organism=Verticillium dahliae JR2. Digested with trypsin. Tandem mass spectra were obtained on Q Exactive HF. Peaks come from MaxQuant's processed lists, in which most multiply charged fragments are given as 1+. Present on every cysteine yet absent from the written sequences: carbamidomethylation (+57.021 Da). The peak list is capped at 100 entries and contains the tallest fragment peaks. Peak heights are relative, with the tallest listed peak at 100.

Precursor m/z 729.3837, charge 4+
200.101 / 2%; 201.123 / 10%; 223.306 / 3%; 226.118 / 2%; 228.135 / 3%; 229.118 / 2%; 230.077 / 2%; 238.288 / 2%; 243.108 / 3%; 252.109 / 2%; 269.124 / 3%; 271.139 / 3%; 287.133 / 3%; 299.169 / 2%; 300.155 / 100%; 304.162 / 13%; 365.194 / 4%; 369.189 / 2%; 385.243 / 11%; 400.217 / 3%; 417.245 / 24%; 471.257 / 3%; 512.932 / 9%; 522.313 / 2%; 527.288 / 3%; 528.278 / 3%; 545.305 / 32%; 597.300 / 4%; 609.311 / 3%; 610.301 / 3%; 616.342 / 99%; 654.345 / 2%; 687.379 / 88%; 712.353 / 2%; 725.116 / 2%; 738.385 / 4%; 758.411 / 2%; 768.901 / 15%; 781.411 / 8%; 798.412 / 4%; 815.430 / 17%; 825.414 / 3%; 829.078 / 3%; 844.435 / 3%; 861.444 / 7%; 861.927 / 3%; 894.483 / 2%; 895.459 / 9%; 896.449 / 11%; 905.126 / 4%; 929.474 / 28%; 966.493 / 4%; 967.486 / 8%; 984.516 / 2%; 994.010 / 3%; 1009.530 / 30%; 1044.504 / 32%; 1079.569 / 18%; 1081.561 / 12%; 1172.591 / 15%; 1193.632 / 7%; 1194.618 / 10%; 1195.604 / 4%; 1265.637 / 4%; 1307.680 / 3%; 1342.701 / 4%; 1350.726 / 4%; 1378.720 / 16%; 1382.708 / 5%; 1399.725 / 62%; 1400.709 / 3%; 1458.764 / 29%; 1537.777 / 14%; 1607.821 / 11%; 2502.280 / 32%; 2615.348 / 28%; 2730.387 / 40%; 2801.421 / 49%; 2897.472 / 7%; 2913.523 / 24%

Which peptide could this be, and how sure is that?
IADLPDRLDALNAHGGLKDNQAAQLER
Match confidence: almost certain

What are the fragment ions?
y2 = 304.162 | y3 = 417.245 | y4 = 545.305 | y5 = 616.342 | y6 = 687.379 | y7 = 815.430 | y8 = 929.474 | y9 = 1044.504 | y10 = 1172.591 | y12 = 1342.701 | y13 = 1399.725 | y14++ = 768.901 | y14+++ = 512.932 | y15 = 1607.821 | y16++ = 861.444 | y23 = 2502.280 | y24 = 2615.348 | y25 = 2730.387 | y26 = 2801.421 | b3 = 300.155 | b7 = 781.411 | b9 = 1009.530 | b11 = 1193.632 | b12 = 1307.680 | b12++ = 654.345 | b13 = 1378.720 | b14++ = 758.411 | y2-NH3 = 287.133 | y3-NH3 = 400.217 | y4-H2O = 527.288 | y4-NH3 = 528.278 | y7-NH3 = 798.412 | y13-NH3 = 1382.708 | y22-NH3++ = 1194.618 | b19-H2O++ = 984.516 | a13 = 1350.726 | prec-NH3++++ = 725.116 | internal QA = 200.101 | internal DL-CO = 201.123 | internal LN = 228.135 | internal DL = 229.118 | internal DN = 230.077 | internal NQ = 243.108 | internal HGG = 252.109 | internal QAA = 271.139 | internal ALN = 299.169 | internal HGGL = 365.194 | internal PDR = 369.189 | internal LKDN = 471.257 | internal PDRLD = 597.300